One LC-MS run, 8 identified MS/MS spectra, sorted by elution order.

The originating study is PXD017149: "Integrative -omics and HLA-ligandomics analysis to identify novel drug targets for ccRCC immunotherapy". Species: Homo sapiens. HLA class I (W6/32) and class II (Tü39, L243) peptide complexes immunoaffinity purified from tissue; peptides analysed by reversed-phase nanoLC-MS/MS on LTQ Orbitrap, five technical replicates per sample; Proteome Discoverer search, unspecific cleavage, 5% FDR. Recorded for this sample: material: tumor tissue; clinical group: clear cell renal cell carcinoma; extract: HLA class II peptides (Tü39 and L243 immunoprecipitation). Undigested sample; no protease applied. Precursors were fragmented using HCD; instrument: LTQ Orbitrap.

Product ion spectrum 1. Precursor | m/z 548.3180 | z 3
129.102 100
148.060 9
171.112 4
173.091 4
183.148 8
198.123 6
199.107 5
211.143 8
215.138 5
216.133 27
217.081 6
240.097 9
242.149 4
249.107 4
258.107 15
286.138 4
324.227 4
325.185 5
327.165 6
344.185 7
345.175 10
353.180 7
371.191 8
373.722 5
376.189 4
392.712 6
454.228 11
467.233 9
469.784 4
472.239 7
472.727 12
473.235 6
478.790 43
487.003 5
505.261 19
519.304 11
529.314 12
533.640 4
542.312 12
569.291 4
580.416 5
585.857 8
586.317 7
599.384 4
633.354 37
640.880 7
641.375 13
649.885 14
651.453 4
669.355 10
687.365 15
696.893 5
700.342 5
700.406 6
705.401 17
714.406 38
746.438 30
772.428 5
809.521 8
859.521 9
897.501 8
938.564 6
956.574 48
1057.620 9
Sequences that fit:
1. SKEQLTPLIKKAGTE (prob. 0.99)
Modified residues: none | Measured neutral mass: 1641.932 Da | Stretches of unproven order: K11-G13
What each peak is: y9 at 956.574; y9^2 at 478.790; y13^2 at 714.406; y6 at 633.354; y7 at 746.438; b2 at 216.133; y5 at 505.261; y13-18^2 at 705.401; internal EQ at 258.107; b6 at 687.365; y12^2 at 649.885; y12-17^2 at 641.375; precursor-18^3 at 542.312; y10^2 at 529.314; y14^3 at 519.304; b3 at 345.175; b6-18 at 669.355; y8 at 859.521; y1 at 148.060; internal EQ-18 at 240.097; y10 at 1057.620; internal EQL at 371.191; internal PL at 211.143; b8 at 897.501; internal PL-28 at 183.148; y11^2 at 585.857; b5 at 586.317; y12-18^2 at 640.880; internal EQL-18 at 353.180; b6^2 at 344.185; internal EQLT at 472.239; b3-18 at 327.165; b2-18 at 198.123; b7^2 at 392.712; b4 at 473.235; y9-18 at 938.564; y7^2 at 373.722; b2-17 at 199.107; internal PLIKK at 580.416; internal LT at 215.138; internal PLIKKA at 651.453; internal QL at 242.149; b5-17 at 569.291; y9-18^2 at 469.784; b3^2 at 173.091; internal PLI at 324.227; y2 at 249.107

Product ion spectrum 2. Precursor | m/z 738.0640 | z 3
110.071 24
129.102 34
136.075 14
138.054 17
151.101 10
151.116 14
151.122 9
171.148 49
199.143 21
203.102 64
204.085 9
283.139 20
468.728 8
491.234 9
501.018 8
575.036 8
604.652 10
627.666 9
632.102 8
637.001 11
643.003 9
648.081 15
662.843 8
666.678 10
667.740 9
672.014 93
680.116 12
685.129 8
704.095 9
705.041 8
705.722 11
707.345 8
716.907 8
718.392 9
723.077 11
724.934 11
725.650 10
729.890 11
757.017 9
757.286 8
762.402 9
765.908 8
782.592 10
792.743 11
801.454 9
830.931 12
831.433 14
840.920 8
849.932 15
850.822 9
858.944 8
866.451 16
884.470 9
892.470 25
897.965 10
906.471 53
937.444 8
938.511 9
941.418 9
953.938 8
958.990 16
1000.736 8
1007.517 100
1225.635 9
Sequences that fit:
1. VVPGQAHAQVTWHKRGGSLPS (prob. 0.90)
Modified residues: none | Measured neutral mass: 2211.170 Da | Stretches of unproven order: G4-Q5, A8-V10, T11-W12, K14-L19, P20-S21
What each peak is: y19^2 at 1007.517; y19^3 at 672.014; y2 at 203.102; a2 at 171.148; H immonium at 110.071; b2 at 199.143; internal PGQ at 283.139; y18^2 at 958.990; y16^2 at 866.451; y15^2 13C at 831.433; y15^2 at 830.931; y8 at 801.454; internal PGQAH at 491.234; y9 at 938.511; y14^2 at 762.402; y11 at 1225.635

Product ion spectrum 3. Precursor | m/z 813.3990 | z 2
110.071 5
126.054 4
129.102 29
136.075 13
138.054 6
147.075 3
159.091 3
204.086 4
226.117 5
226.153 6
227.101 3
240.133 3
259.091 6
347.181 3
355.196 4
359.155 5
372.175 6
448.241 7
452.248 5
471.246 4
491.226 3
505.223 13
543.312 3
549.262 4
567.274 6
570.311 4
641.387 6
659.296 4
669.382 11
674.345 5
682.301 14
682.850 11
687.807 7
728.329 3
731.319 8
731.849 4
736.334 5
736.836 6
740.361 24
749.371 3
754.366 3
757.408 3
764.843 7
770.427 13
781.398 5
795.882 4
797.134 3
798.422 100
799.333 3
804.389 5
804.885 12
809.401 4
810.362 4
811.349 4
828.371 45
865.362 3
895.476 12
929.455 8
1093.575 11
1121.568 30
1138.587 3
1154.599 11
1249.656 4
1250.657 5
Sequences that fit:
1. WGARVVEPPEKDDQ (prob. 0.99)
Modified residues: none | Measured neutral mass: 1624.783 Da | Stretches of unproven order: W1-R4, P9-E10
What each peak is: b7 at 798.422; y7 at 828.371; b10 at 1121.568; b13^2 at 740.361; internal PPEKDD at 682.301; a7 at 770.427; y4 at 505.223; b8 at 895.476; precursor-17^2 at 804.885; b6 at 669.382; b12^2 at 682.850; a10 at 1093.575; y6 at 731.319; b8^2 at 448.241; a6 at 641.387; internal PPEKD at 567.274; precursor-18^2 at 804.389; internal PPEK at 452.248; internal KDD at 359.155; b7-17 at 781.398; b11 13C at 1250.657; y7-17 at 811.349; internal PEK at 355.196; b13-17^2 at 731.849; b5 at 570.311; b11 at 1249.656; y7-18 at 810.362; b4 at 471.246; internal EP at 227.101; W immonium at 159.091; y1 at 147.075

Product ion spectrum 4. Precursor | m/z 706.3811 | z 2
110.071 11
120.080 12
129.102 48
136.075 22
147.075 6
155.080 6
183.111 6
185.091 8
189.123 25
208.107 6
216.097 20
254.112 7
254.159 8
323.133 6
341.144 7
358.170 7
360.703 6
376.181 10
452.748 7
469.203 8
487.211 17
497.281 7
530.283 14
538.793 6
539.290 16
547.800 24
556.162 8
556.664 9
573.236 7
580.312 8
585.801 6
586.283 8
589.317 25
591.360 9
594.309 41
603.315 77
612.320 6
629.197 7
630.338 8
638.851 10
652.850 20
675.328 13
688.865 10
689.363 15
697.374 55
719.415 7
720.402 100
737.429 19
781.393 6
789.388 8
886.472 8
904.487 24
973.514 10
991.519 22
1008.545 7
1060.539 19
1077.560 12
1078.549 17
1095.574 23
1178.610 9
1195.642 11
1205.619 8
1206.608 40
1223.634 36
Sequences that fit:
1. QPIRIEPSSSQVA (prob. 0.90)
Modified residues: none | Measured neutral mass: 1410.748 Da | Stretches of unproven order: Q1-E6, P7-S9, V12-A13
What each peak is: b6-17 at 720.402; b11-18^2 at 603.315; precursor-18^2 at 697.374; b11-17 at 1206.608; b11 at 1223.634; y2 at 189.123; b8-17 at 904.487; b10 at 1095.574; b9-17 at 991.519; b12-18^2 at 652.850; internal SQ at 216.097; b6 at 737.429; b10-17 at 1078.549; internal PSSSQ at 487.211; b10-18^2 at 539.290; y7 at 675.328; b10-18 at 1077.560; a11 at 1195.642; b5-17 at 591.360; b11-18 at 1205.619; internal PSSSQV at 586.283; internal PS at 185.091; b9 at 1008.545; b6-18 at 719.415; b8-17^2 at 452.748; b11^2 at 612.320; b2-18 at 208.107; b6-17^2 at 360.703

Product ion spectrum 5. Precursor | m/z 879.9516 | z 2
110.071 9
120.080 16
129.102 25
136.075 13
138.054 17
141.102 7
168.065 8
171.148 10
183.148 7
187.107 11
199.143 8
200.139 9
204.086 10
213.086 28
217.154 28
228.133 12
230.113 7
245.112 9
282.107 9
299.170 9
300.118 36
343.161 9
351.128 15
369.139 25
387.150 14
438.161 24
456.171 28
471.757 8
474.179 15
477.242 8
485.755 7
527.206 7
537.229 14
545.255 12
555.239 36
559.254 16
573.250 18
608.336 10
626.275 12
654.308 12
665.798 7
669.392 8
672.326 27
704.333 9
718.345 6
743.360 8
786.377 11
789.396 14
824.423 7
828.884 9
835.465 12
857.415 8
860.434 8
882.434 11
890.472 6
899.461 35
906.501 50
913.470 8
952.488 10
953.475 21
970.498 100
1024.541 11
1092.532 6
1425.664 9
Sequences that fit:
1. GPM[Oxidation]KEINLAPDSSSVVV (prob. 0.90)
Modified residues: oxidation on M3 | Measured neutral mass: 1757.889 Da | Stretches of unproven order: G1-E5, I6-N7, P10-V15
What each peak is: b9 at 970.498; b9-64 at 906.501; internal PDS at 300.118; b8 at 899.461; y2 at 217.154; b9-17 at 953.475; internal PDSSSV at 573.250; b5 at 559.254; internal PDSSS at 474.179; internal PDSS at 387.150; y8 at 789.396; b8-64 at 835.465; b8-17 at 882.434; b7 at 786.377; b9-18 at 952.488; b6-64 at 608.336; internal NLA at 299.170; b14-18 at 1425.664; internal PDS-18 at 282.107; y2-18 at 199.143; y9 at 860.434; b9-17^2 at 477.242; b9^2 at 485.755

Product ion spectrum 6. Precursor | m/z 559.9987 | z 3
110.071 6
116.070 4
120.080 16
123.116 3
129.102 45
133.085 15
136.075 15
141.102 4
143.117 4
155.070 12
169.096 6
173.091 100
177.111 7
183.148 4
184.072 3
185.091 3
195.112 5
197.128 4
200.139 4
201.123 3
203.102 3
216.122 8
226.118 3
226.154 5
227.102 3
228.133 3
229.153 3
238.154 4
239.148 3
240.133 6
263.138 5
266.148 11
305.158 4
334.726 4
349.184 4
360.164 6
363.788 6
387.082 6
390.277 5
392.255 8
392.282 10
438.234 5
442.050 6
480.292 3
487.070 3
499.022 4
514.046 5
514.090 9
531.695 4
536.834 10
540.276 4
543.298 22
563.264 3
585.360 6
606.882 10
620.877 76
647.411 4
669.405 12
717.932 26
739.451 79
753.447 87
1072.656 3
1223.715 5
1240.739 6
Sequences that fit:
1. VSRLRAYLLPAPPAPG (prob. 0.90)
Modified residues: none | Measured neutral mass: 1676.974 Da | Stretches of unproven order: V1-L8, P15-G16
What each peak is: y2 at 173.091; b14^2 at 753.447; b11^2 at 620.877; b13^2 at 717.932; Y immonium at 136.075; b12^2 at 669.405; internal PAP at 266.148; b9^2 at 536.834; b10^2 at 585.360; b2-18 at 169.096; b11 at 1240.739; y5 at 438.234; b11-17 at 1223.715; internal PP at 195.112; b9 at 1072.656; y3-18 at 226.118; b8^2 at 480.292

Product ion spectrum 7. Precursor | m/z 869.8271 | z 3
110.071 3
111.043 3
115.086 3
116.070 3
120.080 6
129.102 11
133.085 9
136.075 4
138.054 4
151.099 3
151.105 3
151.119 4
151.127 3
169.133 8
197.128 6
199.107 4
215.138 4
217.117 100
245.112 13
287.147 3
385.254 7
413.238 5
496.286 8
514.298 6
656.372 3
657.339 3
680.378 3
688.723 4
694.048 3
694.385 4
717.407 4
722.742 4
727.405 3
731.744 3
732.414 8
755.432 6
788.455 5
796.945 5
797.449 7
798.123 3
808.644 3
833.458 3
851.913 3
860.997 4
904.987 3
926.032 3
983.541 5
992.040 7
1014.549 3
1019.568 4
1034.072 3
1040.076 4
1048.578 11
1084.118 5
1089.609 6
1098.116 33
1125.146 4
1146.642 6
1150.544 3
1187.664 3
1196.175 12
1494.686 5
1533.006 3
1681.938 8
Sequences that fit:
1. KAGKEPGLQIWRVEKFDLVPVPT (prob. 0.90)
Modified residues: none | Measured neutral mass: 2606.459 Da | Stretches of unproven order: K1-K4, P6-E14, F16-D17, P22-T23
What each peak is: y2 at 217.117; b19^2 at 1098.116; b21^2 at 1196.175; b18^2 at 1048.578; b5-18 at 496.286; y14-17 at 1681.938; internal VP-28 at 169.133; b14^2 13C at 797.449; b17^2 at 992.040; b4 at 385.254; b20^2 at 1146.642; b19-17^2 at 1089.609; b3-18^2 at 120.080; internal VP at 197.128; b5 at 514.298; b14^2 at 796.945; y4 at 413.238; b15^2 at 860.997; y2-18 at 199.107; b18-17^2 at 1040.076; b21-17^2 at 1187.664

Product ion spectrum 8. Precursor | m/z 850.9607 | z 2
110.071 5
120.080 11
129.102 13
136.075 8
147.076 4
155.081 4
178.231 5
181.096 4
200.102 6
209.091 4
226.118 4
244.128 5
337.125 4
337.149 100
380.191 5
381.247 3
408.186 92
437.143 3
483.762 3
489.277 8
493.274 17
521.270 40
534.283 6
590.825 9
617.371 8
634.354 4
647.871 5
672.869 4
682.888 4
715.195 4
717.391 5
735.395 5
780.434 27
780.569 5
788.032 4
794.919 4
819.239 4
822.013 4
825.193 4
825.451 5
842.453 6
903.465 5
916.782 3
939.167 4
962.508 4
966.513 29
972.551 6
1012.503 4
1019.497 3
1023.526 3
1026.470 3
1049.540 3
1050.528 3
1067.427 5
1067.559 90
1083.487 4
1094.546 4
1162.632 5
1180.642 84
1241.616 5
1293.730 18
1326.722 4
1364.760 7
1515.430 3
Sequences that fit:
1. [Gln->pyro-Glu]-QPQAIITWYKRGGSL (prob. 0.99)
Modified residues: cyclisation to pyroglutamate on the N-terminus | Measured neutral mass: 1699.907 Da | Stretches of unproven order: Q1-P2, R11-L15
What each peak is: b3 at 337.149; b4 at 408.186; y9 at 1067.559; y10 at 1180.642; b5 at 521.270; y8 at 966.513; y7 at 780.434; y11 at 1293.730; a5 at 493.274; y10^2 at 590.825; y6 at 617.371; y5 at 489.277; Y immonium at 136.075; y12 at 1364.760; y9^2 at 534.283; internal QA at 200.102; a4 at 380.191; b7-18 at 717.391; b7 at 735.395; y10-18 at 1162.632; b8-18 at 903.465; a2 at 181.096; b6 at 634.354; internal PQ at 226.118; b2 at 209.091; y12^2 at 682.888; y8^2 at 483.762; y9-17 at 1050.528; y9-18 at 1049.540